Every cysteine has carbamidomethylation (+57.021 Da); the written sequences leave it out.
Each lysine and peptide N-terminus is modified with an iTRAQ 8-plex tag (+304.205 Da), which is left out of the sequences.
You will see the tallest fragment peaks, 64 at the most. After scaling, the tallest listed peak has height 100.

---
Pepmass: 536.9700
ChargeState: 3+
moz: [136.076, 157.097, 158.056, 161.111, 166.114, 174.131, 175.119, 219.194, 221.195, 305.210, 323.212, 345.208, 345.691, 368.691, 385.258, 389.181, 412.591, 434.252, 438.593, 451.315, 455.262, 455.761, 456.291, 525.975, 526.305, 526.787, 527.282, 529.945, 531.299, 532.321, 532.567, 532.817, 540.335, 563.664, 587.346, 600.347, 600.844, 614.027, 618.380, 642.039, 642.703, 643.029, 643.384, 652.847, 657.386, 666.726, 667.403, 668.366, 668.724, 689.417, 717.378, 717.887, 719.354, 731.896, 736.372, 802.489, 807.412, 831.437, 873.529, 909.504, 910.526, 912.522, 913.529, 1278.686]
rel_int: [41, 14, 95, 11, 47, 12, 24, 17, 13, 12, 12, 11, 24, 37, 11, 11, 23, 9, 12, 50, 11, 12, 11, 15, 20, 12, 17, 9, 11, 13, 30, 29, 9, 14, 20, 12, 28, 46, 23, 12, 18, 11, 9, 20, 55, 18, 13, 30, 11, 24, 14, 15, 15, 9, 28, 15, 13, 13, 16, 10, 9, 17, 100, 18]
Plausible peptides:
1. EVVGLAP(+15.99)YERR - about even, 40%
Measured neutral mass: 1607.888 Da
Peak labels:
mz,ion
166.114,y(2) 2+
136.076,imm. Y
368.691,y(5) 2+
736.372,y(5)
175.119,y(1)
689.417,b(4)
1278.686,b(9)
873.529,b(6)
717.887,b(10) 2+
802.489,b(5)
719.354,y(5)-NH3
807.412,y(6)
305.210,intact tag
531.299,p-NH3 3+
434.252,b(1)

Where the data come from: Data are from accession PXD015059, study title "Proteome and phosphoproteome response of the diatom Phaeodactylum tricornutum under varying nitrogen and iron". Taxon: Phaeodactylum tricornutum. Enzyme used for proteolysis: trypsin. The instrument in this experiment was LTQ Orbitrap Velos.